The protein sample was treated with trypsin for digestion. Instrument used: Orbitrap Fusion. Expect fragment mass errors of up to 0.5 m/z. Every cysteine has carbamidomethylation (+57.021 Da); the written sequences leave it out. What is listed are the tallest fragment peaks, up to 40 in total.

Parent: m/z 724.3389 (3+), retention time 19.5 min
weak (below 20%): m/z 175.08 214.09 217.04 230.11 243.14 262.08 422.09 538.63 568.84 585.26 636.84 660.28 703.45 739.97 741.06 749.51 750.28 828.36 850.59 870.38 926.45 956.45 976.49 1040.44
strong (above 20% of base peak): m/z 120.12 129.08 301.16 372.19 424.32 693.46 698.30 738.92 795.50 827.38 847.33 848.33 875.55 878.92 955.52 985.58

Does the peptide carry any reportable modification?
None to report.

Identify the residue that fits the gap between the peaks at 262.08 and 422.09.
The difference is 160.01, which corresponds to cysteine (C) with carbamidomethylation, residue mass 160.03.

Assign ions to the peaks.
m/z 175.08: y1
m/z 847.33: y7
m/z 424.32: y7^2+
m/z 538.63: y9^2+
m/z 703.45: y12^2+
m/z 738.92: y13^2+
m/z 795.50: y14^2+
m/z 875.55: y15^2+
m/z 955.52: y16^2+
m/z 262.08: b2
m/z 422.09: b3
m/z 636.84: y11-H2O^2+
m/z 120.12: imm F
m/z 848.33: y7 isotope

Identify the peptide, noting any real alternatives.
FNCCLADVDTKPAYQNVR
Posterior probability: 0.99
Alternative assignments: none

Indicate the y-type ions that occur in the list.
y1, y7, y9, y12, y13, y14, y15 and y16.

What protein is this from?
Biorientation defective 1, isoform E (BOD1, A0A0B4KHZ9, Drosophila melanogaster), residues 23 to 40.

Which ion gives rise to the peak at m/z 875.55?
Assignment for m/z 875.55: y15^2+, i.e. the last 15 residues (CLADVDTKPAYQNVR), charge 2+.